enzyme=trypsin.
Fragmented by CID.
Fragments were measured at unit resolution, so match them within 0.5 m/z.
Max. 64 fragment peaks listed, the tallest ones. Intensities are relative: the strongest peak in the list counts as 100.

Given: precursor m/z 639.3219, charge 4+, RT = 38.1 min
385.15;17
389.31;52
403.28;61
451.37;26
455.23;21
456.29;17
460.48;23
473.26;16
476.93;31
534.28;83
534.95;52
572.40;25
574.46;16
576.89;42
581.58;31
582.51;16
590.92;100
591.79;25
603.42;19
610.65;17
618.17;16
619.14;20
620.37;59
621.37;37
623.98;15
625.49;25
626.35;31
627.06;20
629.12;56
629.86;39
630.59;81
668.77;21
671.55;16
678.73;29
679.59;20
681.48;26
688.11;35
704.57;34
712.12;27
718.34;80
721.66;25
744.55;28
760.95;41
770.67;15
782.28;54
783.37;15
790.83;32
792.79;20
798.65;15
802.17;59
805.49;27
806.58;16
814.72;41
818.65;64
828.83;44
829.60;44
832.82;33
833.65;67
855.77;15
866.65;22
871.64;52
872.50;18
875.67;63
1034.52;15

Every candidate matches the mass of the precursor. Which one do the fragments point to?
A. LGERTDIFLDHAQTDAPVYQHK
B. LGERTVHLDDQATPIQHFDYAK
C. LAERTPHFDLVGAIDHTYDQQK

It's C: LAERTPHFDLVGAIDHTYDQQK. Number of matched b and y ions: 4 for A, 5 for B and 26 for C.

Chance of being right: 99%
Marked peaks:
  403.28 y3
  681.48 y5
  782.28 y6
  460.48 y7^2
  1034.52 y8
  574.46 y9^2
  688.11 y12^2
  744.55 y13^2
  802.17 y14^2
  875.67 y15^2
  790.83 y20^3
  814.72 y21^3
  805.49 b7
  476.93 b8^2
  534.28 b9^2
  590.92 b10^2
  668.77 b12^2
  704.57 b13^2
  818.65 b15^2
  718.34 b19^3
  385.15 y3-H2O
  760.95 b14^2 or b20^3
  783.37 y6+i
  806.58 b7+i